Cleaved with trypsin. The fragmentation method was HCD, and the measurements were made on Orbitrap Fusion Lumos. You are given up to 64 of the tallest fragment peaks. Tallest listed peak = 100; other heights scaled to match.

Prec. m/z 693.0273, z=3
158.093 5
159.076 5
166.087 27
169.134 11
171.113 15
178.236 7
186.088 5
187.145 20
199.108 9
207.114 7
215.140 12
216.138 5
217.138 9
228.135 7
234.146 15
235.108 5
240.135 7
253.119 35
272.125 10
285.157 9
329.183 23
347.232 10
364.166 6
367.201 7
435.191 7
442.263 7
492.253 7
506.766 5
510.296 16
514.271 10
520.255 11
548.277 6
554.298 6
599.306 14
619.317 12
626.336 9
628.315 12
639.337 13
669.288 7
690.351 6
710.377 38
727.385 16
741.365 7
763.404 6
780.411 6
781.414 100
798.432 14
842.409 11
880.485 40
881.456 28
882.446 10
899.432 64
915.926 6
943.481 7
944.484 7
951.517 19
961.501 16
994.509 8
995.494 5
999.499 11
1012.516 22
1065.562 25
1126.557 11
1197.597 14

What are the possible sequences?
1) TPPAFGGIDGVNAVAAEYLSK - near certain, 99%

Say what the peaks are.
158.093 [int NA-CO], 171.113 [a2], 186.088 [int NA], 199.108 [b2], 216.138 [y2-H2O], 228.135 [int GGI], 234.146 [y2], 272.125 [int DGV], 285.157 [int VNA], 347.232 [y3], 367.201 [b4], 435.191 [int AAEY], 510.296 [y4], 514.271 [b5], 628.315 [b7], 639.337 [y5], 710.377 [y6], 763.404 [y7-H2O], 781.414 [y7], 880.485 [y8], 882.446 [y18-H2O++], 951.517 [y9], 994.509 [b11-H2O], 1012.516 [b11], 1065.562 [y10], 1126.557 [b12], 1197.597 [b13]

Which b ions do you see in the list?
b2, b4, b5, b7, b11, b12 and b13.

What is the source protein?
Uncharacterized protein (I4F81_004135, A0ACC3BV56, Pyropia yezoensis), residues 243 to 263.

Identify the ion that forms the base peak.
At m/z 781.414: y7, corresponding to the last 7 residues (AAEYLSK), charge 1+.

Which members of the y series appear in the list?
y2, y3, y4, y5, y6, y7, y8, y9 and y10.